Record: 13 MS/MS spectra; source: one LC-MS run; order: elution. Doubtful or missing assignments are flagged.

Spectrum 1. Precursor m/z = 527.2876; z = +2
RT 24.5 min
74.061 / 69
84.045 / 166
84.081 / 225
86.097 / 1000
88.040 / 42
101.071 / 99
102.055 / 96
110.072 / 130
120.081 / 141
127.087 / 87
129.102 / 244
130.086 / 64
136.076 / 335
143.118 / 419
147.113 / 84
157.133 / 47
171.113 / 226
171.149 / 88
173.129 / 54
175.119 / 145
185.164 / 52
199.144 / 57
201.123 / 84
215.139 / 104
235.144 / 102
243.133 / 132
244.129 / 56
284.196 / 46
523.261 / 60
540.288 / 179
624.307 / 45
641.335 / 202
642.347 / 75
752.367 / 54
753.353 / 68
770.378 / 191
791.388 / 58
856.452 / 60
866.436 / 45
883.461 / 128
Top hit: AVIETPRGPN
Certainty: 90%
Modifications: none; Calculated monoisotopic mass: 1052.5615 Da; Neutral mass: 1052.561 Da
Fragment annotation:
m/z 86.097: imm. L/I
m/z 143.118: a2
m/z 171.113: b2
m/z 641.335: y6
m/z 770.378: y7
m/z 540.288: y5
m/z 84.045: imm. E-H2O
m/z 243.133: int(IE)
m/z 883.461: y8
m/z 215.139: int(IE-CO)
m/z 102.055: imm. E
m/z 74.061: imm. T
m/z 753.353: y7-NH3
m/z 523.261: y5-NH3
m/z 752.367: y7-H2O
m/z 284.196: b3
m/z 624.307: y6-NH3
m/z 866.436: y8-NH3

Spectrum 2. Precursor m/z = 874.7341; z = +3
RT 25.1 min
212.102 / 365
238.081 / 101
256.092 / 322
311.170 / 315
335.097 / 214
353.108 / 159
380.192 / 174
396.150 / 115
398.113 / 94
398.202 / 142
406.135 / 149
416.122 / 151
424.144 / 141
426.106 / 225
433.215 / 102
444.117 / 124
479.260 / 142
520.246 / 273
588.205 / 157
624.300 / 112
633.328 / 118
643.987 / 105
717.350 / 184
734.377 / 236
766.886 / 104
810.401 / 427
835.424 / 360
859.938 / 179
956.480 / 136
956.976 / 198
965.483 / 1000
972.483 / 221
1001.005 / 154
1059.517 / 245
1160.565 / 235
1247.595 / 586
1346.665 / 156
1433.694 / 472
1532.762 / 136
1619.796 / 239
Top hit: unidentified
Neutral mass: 2621.180 Da

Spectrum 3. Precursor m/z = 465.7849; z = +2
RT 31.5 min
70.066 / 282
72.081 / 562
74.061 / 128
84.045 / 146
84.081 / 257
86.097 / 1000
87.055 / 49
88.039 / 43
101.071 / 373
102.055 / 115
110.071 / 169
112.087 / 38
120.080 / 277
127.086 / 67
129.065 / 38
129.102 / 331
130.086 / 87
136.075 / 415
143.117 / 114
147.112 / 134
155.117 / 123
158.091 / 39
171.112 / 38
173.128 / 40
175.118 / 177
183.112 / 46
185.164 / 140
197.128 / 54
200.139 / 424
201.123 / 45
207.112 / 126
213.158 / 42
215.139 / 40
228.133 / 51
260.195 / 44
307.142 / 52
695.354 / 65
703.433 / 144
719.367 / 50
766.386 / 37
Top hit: [Carbamidomethyl]-AVGLTATLK
Certainty: 35%
Neutral mass: 929.555 Da
Fragment annotation:
m/z 86.097: imm. L/I
m/z 72.081: imm. V
m/z 200.139: a2
m/z 101.071: a1
m/z 129.102: y1-H2O
m/z 84.081: imm. K-NH3
m/z 703.433: y7
m/z 147.112: y1
m/z 74.061: imm. T
m/z 143.117: int(GL-CO)
m/z 130.086: y1-NH3
m/z 197.128: int(LT-H2O)
m/z 228.133: b2
m/z 260.195: y2
m/z 215.139: int(LT)
m/z 171.112: int(GL)
m/z 129.065: b1

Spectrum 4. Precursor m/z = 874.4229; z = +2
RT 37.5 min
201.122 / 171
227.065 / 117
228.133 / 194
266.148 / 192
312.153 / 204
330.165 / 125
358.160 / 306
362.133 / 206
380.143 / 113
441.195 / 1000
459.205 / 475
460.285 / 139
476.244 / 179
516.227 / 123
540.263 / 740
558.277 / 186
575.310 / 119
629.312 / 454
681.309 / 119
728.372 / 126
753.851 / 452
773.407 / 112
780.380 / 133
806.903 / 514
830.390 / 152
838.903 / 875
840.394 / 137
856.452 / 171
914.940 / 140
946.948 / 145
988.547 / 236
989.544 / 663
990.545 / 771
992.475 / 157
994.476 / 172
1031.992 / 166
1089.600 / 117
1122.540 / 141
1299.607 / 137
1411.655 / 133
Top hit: AGLPD[Carbamidomethyl]DKDVVAFQC[Carbamidomethyl]R
Certainty: 15%
Other possibilities: AGLPDD[Carbamidomethyl]KDVVAFQC[Carbamidomethyl]R (15%)
Too few site-determining ions to place the modification firmly.
Neutral mass: 1746.831 Da
Fragment annotation for the first candidate:
m/z 838.903: y14^2
m/z 753.851: y12^2
m/z 994.476: y8
m/z 830.390: y14-NH3^2
m/z 780.380: y6
m/z 681.309: y5

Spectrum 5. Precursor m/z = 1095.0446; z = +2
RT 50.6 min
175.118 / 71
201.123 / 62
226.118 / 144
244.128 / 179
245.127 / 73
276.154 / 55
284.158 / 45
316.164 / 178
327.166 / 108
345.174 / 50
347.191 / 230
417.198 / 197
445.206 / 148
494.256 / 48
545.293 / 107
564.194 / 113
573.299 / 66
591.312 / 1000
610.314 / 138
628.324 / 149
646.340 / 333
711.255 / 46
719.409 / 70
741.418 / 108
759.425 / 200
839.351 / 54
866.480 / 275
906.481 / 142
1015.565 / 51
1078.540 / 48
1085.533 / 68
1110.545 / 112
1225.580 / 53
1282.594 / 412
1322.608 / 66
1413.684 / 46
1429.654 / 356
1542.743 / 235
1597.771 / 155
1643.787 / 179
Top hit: LSTDKTLFGDEDFKPFAEK picked at isotope +1
Certainty: 99%
Modifications: none; Calculated monoisotopic mass: 2187.0736 Da; Protein match: Plant heme peroxidase family profile domain-containing protein (PHATRDRAFT_47395, B7G386); Taxon: Phaeodactylum tricornutum; Neutral mass: 2188.075 Da (M+1 peak)
Fragment annotation:
m/z 591.312: y5
m/z 1282.594: y11
m/z 1429.654: y12
m/z 646.340: b6
m/z 866.480: y7
m/z 1542.743: y13
m/z 347.191: y3
m/z 759.425: b7
m/z 417.198: b4
m/z 1643.787: y14
m/z 244.128: int(DK)
m/z 316.164: int(PFA)
m/z 1597.771: b14
m/z 628.324: b6-H2O
m/z 445.206: int(PFAE)
m/z 1110.545: y9
m/z 741.418: b7-H2O
m/z 327.166: int(TDK-H2O)
m/z 545.293: b5
m/z 245.127: int(PF)
m/z 719.409: y6
m/z 1085.533: p-H2O^2
m/z 1322.608: b12
m/z 573.299: y5-H2O
m/z 201.123: b2
m/z 276.154: y2
m/z 1225.580: y10
m/z 345.174: int(TDK)
m/z 494.256: y4
m/z 1078.540: b10
m/z 284.158: b3-H2O

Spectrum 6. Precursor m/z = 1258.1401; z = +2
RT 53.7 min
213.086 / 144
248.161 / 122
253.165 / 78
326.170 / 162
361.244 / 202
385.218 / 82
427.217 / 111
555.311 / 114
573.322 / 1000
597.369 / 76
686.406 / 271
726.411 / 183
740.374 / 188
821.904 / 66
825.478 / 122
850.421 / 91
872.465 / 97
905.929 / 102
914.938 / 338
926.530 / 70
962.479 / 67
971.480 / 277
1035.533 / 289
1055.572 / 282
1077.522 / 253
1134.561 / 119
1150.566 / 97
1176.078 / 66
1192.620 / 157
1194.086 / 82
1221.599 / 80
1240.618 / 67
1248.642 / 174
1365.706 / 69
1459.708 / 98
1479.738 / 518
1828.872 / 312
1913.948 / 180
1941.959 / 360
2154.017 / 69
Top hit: LRDIVEVTEHTADYGELPDLTK picked at isotope +1
Certainty: 99%
Modifications: none; Calculated monoisotopic mass: 2513.2649 Da; Protein match: phosphoserine transaminase (PTTT1_LOCUS269, A0A8J9WZU8); Taxon: Phaeodactylum tricornutum; Neutral mass: 2514.266 Da (M+1 peak)
Fragment annotation:
m/z 573.322: y5
m/z 1479.738: b13
m/z 1941.959: b17
m/z 914.938: b16^2
m/z 1828.872: b16
m/z 1035.533: y9
m/z 1055.572: b9
m/z 971.480: b17^2
m/z 686.406: y6
m/z 1077.522: b19^2
m/z 361.244: y3
m/z 740.374: b13^2
m/z 726.411: b6
m/z 1913.948: a17
m/z 1248.642: p-H2O^2
m/z 326.170: int(LPD)
m/z 1192.620: b10
m/z 213.086: int(PD)
m/z 825.478: b7
m/z 248.161: y2
m/z 555.311: y5-H2O
m/z 427.217: int(PDLT)
m/z 905.929: b16-H2O^2
m/z 1459.708: y13
m/z 872.465: y8
m/z 1150.566: y10
m/z 850.421: b15^2
m/z 385.218: b3
m/z 1221.599: y11
m/z 253.165: b2-NH3
m/z 597.369: b5
m/z 926.530: b8
m/z 2154.017: b19
m/z 962.479: b17-H2O^2
m/z 821.904: b14^2
m/z 1176.078: b21-NH3^2

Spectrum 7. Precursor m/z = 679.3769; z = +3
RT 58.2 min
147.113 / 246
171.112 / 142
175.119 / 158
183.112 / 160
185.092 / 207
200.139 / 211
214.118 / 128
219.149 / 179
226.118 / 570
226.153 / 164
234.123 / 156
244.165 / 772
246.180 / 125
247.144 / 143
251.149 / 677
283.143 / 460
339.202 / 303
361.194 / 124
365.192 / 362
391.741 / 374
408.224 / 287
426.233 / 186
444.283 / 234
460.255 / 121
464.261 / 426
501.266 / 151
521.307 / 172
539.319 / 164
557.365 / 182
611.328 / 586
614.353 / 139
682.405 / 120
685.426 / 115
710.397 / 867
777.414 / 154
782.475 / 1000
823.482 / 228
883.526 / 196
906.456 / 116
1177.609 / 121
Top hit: LHNVFVIGN[Deamidated]GTTPQISLPK
Certainty: 95%
Modifications: deamidation on N9; Calculated monoisotopic mass: 2035.1102 Da; Protein match: 40S ribosomal protein S4 (PHATRDRAFT_17324, B7FNY3); Taxon: Phaeodactylum tricornutum; Neutral mass: 2035.109 Da
Fragment annotation:
m/z 782.475: y7
m/z 710.397: b6
m/z 244.165: y2
m/z 251.149: b2
m/z 611.328: b5
m/z 226.118: int(PQ)
m/z 464.261: b4
m/z 391.741: y7^2
m/z 365.192: b3
m/z 339.202: int(PQI)
m/z 147.113: y1
m/z 444.283: y4
m/z 823.482: b7
m/z 883.526: y8
m/z 426.233: int(PQIS)
m/z 557.365: y5
m/z 219.149: int(VF-CO)
m/z 539.319: int(PQISL)
m/z 226.153: y2-H2O
m/z 247.144: int(VF)
m/z 171.112: int(IG)
m/z 214.118: int(NV)
m/z 460.255: int(NVFV)
m/z 682.405: a6
m/z 685.426: y6

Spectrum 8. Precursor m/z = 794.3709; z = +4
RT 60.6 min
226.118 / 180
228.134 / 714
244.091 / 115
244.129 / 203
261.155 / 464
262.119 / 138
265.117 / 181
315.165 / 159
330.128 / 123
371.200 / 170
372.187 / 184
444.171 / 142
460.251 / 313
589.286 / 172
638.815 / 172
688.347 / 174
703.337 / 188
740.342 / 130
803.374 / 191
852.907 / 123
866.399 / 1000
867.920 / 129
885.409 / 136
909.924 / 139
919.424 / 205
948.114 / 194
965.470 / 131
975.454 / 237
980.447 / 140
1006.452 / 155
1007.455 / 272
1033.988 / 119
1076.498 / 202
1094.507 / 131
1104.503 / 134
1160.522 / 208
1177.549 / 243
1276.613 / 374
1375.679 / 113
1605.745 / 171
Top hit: INSTGTDGKETFNVD[Carbamidomethyl]DVVMEVYNEAQNK
Certainty: 10%
Other possibilities: INSTGTDGKETFNVDD[Carbamidomethyl]VVMEVYNEAQNK (10%); INSTGTD[Carbamidomethyl]GKETFNVDDVVMEVYNEAQNK (5%); INSTGTDGKE[Carbamidomethyl]TFNVDDVVMEVYNEAQNK (5%)
Too few site-determining ions to place the modification firmly.
Neutral mass: 3173.454 Da
Fragment annotation for the first candidate:
m/z 866.399: y7
m/z 228.134: b2
m/z 261.155: y2
m/z 460.251: y4
m/z 975.454: b18^2
m/z 244.129: y2-NH3
m/z 1076.498: y9-H2O
m/z 703.337: y6
m/z 372.187: y3-NH3
m/z 589.286: y5
m/z 371.200: y3-H2O
m/z 315.165: b3
m/z 262.119: int(FN)
m/z 1104.503: b11
m/z 1094.507: y9
m/z 965.470: y8
m/z 244.091: int(NE)

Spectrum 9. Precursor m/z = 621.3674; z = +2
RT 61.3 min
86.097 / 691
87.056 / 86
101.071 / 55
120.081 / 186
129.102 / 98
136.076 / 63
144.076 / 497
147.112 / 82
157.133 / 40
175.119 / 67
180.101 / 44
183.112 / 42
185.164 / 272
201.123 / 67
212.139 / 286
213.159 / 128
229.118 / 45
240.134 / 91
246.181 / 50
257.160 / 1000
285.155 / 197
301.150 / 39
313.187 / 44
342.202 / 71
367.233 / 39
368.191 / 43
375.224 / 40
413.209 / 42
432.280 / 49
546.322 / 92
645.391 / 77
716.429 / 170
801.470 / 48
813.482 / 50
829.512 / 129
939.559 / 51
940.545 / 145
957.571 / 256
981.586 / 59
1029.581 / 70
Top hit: LVEVLELAVEK
Certainty: 50%
Neutral mass: 1240.720 Da
Fragment annotation:
m/z 86.097: imm. L/I
m/z 185.164: a2
m/z 213.159: b2
m/z 129.102: y1-H2O
m/z 147.112: y1
m/z 342.202: b3
m/z 1029.581: y9
m/z 801.470: y7
m/z 375.224: y3

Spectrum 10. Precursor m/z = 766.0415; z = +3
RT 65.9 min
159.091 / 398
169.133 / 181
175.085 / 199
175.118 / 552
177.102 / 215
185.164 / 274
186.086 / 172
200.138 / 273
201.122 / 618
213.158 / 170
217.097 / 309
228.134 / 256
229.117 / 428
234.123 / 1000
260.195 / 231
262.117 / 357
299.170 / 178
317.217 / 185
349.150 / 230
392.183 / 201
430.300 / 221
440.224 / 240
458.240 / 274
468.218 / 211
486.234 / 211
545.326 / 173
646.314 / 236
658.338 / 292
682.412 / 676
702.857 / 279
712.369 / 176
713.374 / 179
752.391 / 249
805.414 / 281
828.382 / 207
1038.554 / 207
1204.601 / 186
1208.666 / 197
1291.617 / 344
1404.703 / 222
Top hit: NFSDTGNFGFGINEHIDLGIK picked at isotope +1
Certainty: 90%
Modifications: none; Calculated monoisotopic mass: 2294.0968 Da; Protein match: 50S ribosomal protein L5, chloroplastic (PTTT1_LOCUS32533, A0A8J9SAR4); Taxon: Phaeodactylum tricornutum; Neutral mass: 2295.103 Da (M+1 peak)
Fragment annotation:
m/z 234.123: a2
m/z 262.117: b2
m/z 260.195: y2
m/z 349.150: b3
m/z 430.300: y4
m/z 1038.554: y9
m/z 1208.666: y11
m/z 317.217: y3
m/z 545.326: y5

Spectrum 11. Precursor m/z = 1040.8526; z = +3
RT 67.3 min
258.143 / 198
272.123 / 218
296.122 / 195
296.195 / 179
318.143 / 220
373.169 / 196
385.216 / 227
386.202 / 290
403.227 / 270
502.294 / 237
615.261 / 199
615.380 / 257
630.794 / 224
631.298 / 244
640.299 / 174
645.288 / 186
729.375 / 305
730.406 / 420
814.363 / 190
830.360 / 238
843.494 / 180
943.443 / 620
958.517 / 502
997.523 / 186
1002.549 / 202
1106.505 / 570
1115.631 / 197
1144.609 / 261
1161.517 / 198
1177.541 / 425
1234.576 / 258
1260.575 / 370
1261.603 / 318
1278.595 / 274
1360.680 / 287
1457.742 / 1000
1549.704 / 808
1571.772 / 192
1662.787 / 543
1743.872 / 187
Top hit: SIDDRNELYATVGDLPSESVDIDLVQQK picked at isotope +1
Certainty: 99%
Modifications: none; Calculated monoisotopic mass: 3118.5306 Da; Protein match: Beta-adaptin appendage C-terminal subdomain domain-containing protein (PtAP1/2beta, B7S4C6); Taxon: Phaeodactylum tricornutum; Neutral mass: 3119.536 Da (M+1 peak)
Fragment annotation:
m/z 1457.742: y13
m/z 1549.704: b14
m/z 943.443: b8
m/z 1106.505: b9
m/z 1662.787: b15
m/z 958.517: y8
m/z 1177.541: b10
m/z 730.406: y6
m/z 1260.575: b11-H2O
m/z 729.375: y13^2
m/z 386.202: y3-NH3
m/z 1360.680: y12
m/z 1278.595: b11
m/z 403.227: y3
m/z 1144.609: y10
m/z 615.380: y5
m/z 631.298: b11-H2O^2+i
m/z 830.360: b7
m/z 502.294: y4
m/z 385.216: y3-H2O
m/z 630.794: b11-H2O^2
m/z 272.123: int(VGD)
m/z 615.261: int(PSESVD)
m/z 258.143: y2-NH3
m/z 373.169: int(TVGD)
m/z 843.494: y7

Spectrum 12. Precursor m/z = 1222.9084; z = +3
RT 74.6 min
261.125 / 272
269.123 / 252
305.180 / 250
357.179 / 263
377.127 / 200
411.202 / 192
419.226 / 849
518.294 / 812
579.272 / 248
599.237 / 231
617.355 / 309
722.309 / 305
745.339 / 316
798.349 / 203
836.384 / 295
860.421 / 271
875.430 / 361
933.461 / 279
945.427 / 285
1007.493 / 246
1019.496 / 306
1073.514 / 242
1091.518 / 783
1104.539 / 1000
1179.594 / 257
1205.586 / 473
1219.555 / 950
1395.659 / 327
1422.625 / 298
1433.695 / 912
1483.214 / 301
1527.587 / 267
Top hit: LNIGC[Carbamidomethyl]FGLSEPGNGSDAGAAATTATLDGDEWVVNGTK picked at isotope +1
Certainty: 85%
Other possibilities: LNIGC[Carbamidomethyl]FGLSEPGN[Deamidated]GSDAGAAATTATLDGDEWVVNGTK (5%)
A deamidated peptide is hard to tell from a heavier isotope of the unmodified one.
Modifications: carbamidomethylation on C5; Calculated monoisotopic mass: 3664.6951 Da; Protein match: Acyl-CoA dehydrogenase (PTTT1_LOCUS43141, A0A8J9SEV0); Taxon: Phaeodactylum tricornutum; Neutral mass: 3665.703 Da (M+1 peak)
Fragment annotation for the first candidate:
m/z 1104.539: y10
m/z 1219.555: y11
m/z 1433.695: y13
m/z 419.226: y4
m/z 518.294: y5
m/z 1091.518: b10
m/z 875.430: b8
m/z 745.339: b7-NH3
m/z 617.355: y6
m/z 269.123: int(PGN)
m/z 305.180: y3
m/z 1073.514: b10-H2O

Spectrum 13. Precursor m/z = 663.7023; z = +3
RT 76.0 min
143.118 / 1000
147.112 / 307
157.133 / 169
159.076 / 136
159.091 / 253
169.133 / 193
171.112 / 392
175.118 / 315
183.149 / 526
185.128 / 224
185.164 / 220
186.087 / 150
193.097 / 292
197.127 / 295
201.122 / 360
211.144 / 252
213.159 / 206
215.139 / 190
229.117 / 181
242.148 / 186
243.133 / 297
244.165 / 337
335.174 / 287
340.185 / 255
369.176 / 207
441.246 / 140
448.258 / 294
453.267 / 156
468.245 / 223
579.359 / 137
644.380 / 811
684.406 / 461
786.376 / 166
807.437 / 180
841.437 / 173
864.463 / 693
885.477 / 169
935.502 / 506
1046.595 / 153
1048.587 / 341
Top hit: GIESVLGQGVIAGYPVLGMK picked at isotope +1
Certainty: 99%
Modifications: none; Calculated monoisotopic mass: 1987.0812 Da; Protein match: Elongation factor G, mitochondrial (PHATRDRAFT_11189, B7FVU7); Taxon: Phaeodactylum tricornutum; Neutral mass: 1988.085 Da (M+1 peak)
Fragment annotation:
m/z 143.118: a2
m/z 644.380: y6
m/z 864.463: y8
m/z 935.502: y9
m/z 171.112: b2
m/z 1048.587: y10
m/z 147.112: y1
m/z 243.133: int(IE)
m/z 197.127: int(PV)
m/z 448.258: y4
m/z 335.174: y3
m/z 185.128: int(IA)
m/z 468.245: b5-H2O
m/z 185.164: int(VL-CO)
m/z 369.176: b4-H2O
m/z 213.159: int(VL)
m/z 169.133: int(PV-CO)
m/z 215.139: int(IE-CO)
m/z 242.148: int(IAG)
m/z 807.437: y7
m/z 841.437: b9
m/z 157.133: int(IA-CO)
m/z 186.087: int(GQ)

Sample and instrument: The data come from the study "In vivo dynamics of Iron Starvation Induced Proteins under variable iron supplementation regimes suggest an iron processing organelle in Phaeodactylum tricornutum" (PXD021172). The sample comes from Phaeodactylum tricornutum. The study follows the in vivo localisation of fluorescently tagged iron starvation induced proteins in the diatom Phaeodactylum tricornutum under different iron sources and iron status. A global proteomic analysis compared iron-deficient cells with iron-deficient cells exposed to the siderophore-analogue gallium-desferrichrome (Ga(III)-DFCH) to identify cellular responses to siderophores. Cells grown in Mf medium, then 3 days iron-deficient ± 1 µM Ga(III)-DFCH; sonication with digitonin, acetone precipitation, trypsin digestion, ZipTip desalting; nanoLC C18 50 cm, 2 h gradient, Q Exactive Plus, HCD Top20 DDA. Sample conditions: material: cells. The protease here was trypsin. For these measurements the instrument was Q Exactive Plus.